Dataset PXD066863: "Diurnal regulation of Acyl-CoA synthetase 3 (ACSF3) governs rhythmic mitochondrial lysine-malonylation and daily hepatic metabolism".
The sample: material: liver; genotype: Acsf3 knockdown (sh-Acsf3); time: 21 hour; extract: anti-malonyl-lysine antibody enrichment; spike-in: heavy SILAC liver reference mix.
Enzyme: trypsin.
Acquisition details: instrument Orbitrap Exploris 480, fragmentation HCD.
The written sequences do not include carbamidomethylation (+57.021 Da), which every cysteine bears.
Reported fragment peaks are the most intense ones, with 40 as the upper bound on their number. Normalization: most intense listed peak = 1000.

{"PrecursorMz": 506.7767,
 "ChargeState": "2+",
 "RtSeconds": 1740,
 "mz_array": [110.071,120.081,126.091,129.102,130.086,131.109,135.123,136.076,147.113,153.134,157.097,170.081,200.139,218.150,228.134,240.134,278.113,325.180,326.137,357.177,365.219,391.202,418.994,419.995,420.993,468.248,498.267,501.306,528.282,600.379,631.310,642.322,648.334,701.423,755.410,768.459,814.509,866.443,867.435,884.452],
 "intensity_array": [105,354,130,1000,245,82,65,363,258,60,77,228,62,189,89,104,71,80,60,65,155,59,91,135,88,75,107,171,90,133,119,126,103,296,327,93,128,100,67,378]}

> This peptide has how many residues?
8 residues long.

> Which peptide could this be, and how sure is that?
KELNYFAK, confident

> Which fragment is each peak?
imm F = 120.081, y1-H2O = 129.102, y1-NH3 = 130.086, imm Y = 136.076, y1 = 147.113, y2-H2O = 200.139, y2 = 218.150, internal-LN = 228.134, b2-H2O = 240.134, internal-NY = 278.113, internal-ELN = 357.177, y3 = 365.219, b4-NH3 = 468.248, precursor-NH3²⁺ = 498.267, y4 = 528.282, b5-NH3 = 631.310, y5 = 642.322, b5 = 648.334, y6 = 755.410, b7 = 866.443, y7 = 884.452

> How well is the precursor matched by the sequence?
Compared with the calculated m/z (506.7767), the error amounts to -0.1 ppm.

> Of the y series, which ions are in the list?
y1, y2, y3, y4, y5, y6 and y7.

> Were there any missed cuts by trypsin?
Cleavage did not occur after K1; the total is 1.

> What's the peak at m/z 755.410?
m/z 755.410: y6, the last 6 residues (LNYFAK), charge 1+.